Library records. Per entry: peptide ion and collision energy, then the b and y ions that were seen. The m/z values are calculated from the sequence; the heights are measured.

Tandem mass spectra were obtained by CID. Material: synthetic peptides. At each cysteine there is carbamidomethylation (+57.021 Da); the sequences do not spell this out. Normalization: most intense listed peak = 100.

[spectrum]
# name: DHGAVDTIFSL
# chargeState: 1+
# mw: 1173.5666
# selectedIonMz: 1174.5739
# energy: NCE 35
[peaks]
381.1517,6 "b4"
480.2201,24 "b5"
595.2471,20 "b6"
695.3610,1 "y6"
696.2947,29 "b7"
809.3788,100 "b8"
922.4880,5 "y9"
956.4472,79 "b9"
1043.4792,84 "b10"
1059.5470,23 "y10"

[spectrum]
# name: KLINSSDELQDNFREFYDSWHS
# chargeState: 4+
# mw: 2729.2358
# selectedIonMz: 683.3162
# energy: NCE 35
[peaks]
215.0977,2 "y3++"
235.1603,2 "b4++"
242.1863,2 "b2"
243.1088,4 "y2"
316.1272,2 "y5++"
322.1923,2 "b6++"
355.2704,12 "b3"
397.6588,8 "y6++"
409.5124,4 "y9+++"
429.1881,9 "y3"
444.2271,6 "b8++"
458.5352,2 "y10+++"
469.3133,6 "b4"
471.1931,8 "y7++"
500.7691,15 "b9++"
516.2201,11 "y4"
534.8918,6 "y12+++"
554.2812,11 "b14+++"
556.3453,15 "b5"
564.7984,14 "b10++"
577.5780,33 "y13+++"
597.2953,10 "b15+++"
613.7649,12 "y9++"
615.2726,35 "y14+++"
622.3119,31 "b11++"
631.2471,60 "y5"
646.3182,31 "b16+++"
658.2869,27 "y15+++"
687.2991,3 "y10++"
700.6726,3 "b17+++"
725.6398,7 "y17+++"
744.3206,28 "y11++"
754.6505,5 "y18+++"
758.4043,9 "b7"
768.0256,16 "b19+++"
792.6649,16 "y19+++"
794.3104,24 "y6"
801.8340,96 "y12++"
830.0521,8 "b20+++"
830.3595,8 "y20+++"
830.9181,10 "b14++"
865.8633,100 "y13++"
868.0542,4 "y21+++"
875.7383,24 "b21+++"
887.4469,41 "b8"
895.4394,34 "b15++"
922.4053,24 "y14++"
941.3788,7 "y7"
968.9736,34 "b16++"
986.9266,5 "y15++"
1000.5309,17 "b9"
1044.4402,7 "y16++"
1050.5052,6 "b17++"
1070.4214,3 "y8"
1128.5895,2 "b10"
1131.4722,7 "y18++"
1151.5348,1 "b19++"
1188.4937,1 "y19++"
1226.5225,1 "y9"
1243.6165,1 "b11"
1244.5745,1 "b20++"
1357.6594,1 "b12"
1373.5909,1 "y10"
1487.6339,1 "y11"

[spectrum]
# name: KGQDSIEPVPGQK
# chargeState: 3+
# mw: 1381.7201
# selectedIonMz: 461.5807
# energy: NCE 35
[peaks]
147.1128,1 "y1"
186.1237,1 "b2"
215.1082,10 "b4++"
215.1264,10 "y4++"
258.6243,3 "b5++"
264.6606,1 "y5++"
275.1714,1 "y2"
313.1870,88 "y6++"
314.1823,4 "b3"
315.1663,11 "b6++"
332.1928,1 "y3"
377.7083,14 "y7++"
379.6876,89 "b7++"
428.2140,10 "b8++"
429.2092,43 "b4"
429.2456,43 "y4"
434.2504,3 "y8++"
477.7482,15 "b9++"
477.7664,15 "y9++"
516.2413,13 "b5"
526.2745,1 "b10++"
528.3140,1 "y5"
535.2798,1 "y10++"
599.3091,1 "y11++"
618.8146,1 "b12++"
625.3668,100 "y6"
629.3253,34 "b6"
754.4094,8 "y7"
758.3679,45 "b7"
855.4207,1 "b8"
867.4935,1 "y8"
954.4891,4 "b9"
954.5255,4 "y9"

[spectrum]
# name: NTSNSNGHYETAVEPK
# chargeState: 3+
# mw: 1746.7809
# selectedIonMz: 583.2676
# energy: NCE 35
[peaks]
216.0979,55 "b2"
244.1656,60 "y2"
272.1605,1 "y5++"
303.1299,14 "b3"
373.2082,7 "y3"
387.2056,11 "y7++"
406.6677,11 "b8++"
417.1729,13 "b4"
468.7373,27 "y8++"
472.2766,15 "y4"
488.1994,3 "b9++"
537.2667,24 "y9++"
543.3137,80 "y5"
552.7207,17 "b10++"
603.2445,2 "b11++"
618.2478,4 "b6"
622.7990,27 "y11++"
644.3614,64 "y6"
666.3149,100 "y12++"
675.2693,5 "b7"
752.8186,16 "b14++"
773.4039,58 "y7"
801.3450,4 "b15++"
812.3282,2 "b8"
936.4673,32 "y8"
975.3915,2 "b9"
1073.5262,6 "y9"
1130.5476,5 "y10"

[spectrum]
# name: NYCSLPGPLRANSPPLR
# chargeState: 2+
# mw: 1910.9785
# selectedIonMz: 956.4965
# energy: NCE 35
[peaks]
278.1135,11 "b2"
288.2030,3 "y2"
385.2558,13 "y3"
438.1442,28 "b3"
482.3085,80 "y4"
512.3065,8 "y9++"
525.1762,16 "b4"
569.3406,37 "y5"
589.3436,5 "y11++"
615.3084,9 "b11++"
637.8701,100 "y12++"
638.2603,100 "b5"
672.3299,7 "b12++"
683.3835,28 "y6"
694.4120,48 "y13++"
735.3130,4 "b6"
737.9281,42 "y14++"
754.4206,47 "y7"
764.3723,15 "b14++"
792.3345,95 "b7"
817.9434,39 "y15++"
869.4407,12 "b16++"
889.3873,6 "b8"
899.4750,33 "y16++"
1002.4713,7 "b9"
1023.6058,1 "y9"
1120.6586,5 "y10"
1158.5724,41 "b10"
1177.6801,6 "y11"
1229.6095,32 "b11"
1274.7328,36 "y12"
1343.6525,45 "b12"
1387.8169,4 "y13"
1430.6846,100 "b13"
1474.8489,5 "y14"
1527.7373,7 "b14"
1624.7900,1 "b15"
1737.8741,72 "b16"

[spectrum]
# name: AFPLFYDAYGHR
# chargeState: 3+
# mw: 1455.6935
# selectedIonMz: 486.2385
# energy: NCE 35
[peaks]
175.1190,1 "y1"
185.1033,2 "y3++"
219.1128,100 "b2"
266.6350,1 "y4++"
302.1535,8 "y5++"
312.1779,1 "y2"
316.1656,2 "b3"
359.6670,1 "y6++"
369.1993,2 "y3"
429.2496,4 "b4"
441.1987,4 "y7++"
514.7328,10 "y8++"
532.2626,2 "y4"
571.2749,11 "y9++"
576.3181,1 "b5"
603.2997,1 "y5"
641.7982,1 "b11++"
693.3355,3 "y11++"
718.3267,1 "y6"
854.4083,1 "b7"
881.3900,1 "y7"
925.4454,1 "b8"
1028.4585,1 "y8"